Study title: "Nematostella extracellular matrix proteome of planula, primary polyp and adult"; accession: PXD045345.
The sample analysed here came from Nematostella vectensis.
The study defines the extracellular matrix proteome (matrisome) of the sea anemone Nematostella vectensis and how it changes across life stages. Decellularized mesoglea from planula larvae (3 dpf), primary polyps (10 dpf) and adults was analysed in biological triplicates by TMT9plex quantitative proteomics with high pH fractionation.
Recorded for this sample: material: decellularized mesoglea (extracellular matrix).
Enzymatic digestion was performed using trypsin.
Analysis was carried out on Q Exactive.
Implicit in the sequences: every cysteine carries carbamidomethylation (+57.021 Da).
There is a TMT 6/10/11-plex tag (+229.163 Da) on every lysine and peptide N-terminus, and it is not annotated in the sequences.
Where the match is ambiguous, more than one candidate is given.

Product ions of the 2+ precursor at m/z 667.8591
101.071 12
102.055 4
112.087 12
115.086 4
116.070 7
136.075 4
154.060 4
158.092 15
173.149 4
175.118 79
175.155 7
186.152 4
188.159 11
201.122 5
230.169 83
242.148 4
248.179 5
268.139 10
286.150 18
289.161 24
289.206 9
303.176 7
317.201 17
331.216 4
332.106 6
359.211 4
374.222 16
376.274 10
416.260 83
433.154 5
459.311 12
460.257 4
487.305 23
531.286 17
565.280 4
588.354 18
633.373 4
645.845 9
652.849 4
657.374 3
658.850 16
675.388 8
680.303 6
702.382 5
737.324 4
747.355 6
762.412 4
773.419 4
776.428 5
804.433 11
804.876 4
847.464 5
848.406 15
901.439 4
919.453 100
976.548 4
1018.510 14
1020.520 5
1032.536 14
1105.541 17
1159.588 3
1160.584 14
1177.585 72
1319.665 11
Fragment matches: 175.118: y1+ +R; 303.176: y2+ +Q; 416.260: y3+ +I; 531.286: y4+ +D; 747.355: y6+ +SE; 848.406: y7+ +T; 1018.510: y9+ +GI; 317.201: b1+ +S; 374.222: b2+ +G; 487.305: b3+ +I; 588.354: b4+ +T; 675.388: b5+ +S; 804.433: b6+ +E; 919.453: b7+ +D; 1032.536: b8+ +I; 1160.584: b9+ +Q; 158.092: y1-NH3+; 286.150: y2-NH3+; 657.374: b5-H2O+; 901.439: b7-H2O+; 289.206: a1+; 459.311: a3+; 776.428: a6+; 658.850: precursor-H2O++; 242.148: internal IQ; 332.106: internal SED; 433.154: internal TSED; 101.071: immonium Q; 102.055: immonium E; 112.087: immonium R-NH3; 230.169: tag ion
Best hit: SGITSEDIQR
Probability correct: 99%
Modified residues: only the fixed ones; Chemical formula: C52[13C]4H96N15[15N]O21; Intensity explained: 70%; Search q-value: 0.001; Organism: Nematostella vectensis; Peptide ends: one end was not made by the enzyme; Stretches of unproven order: none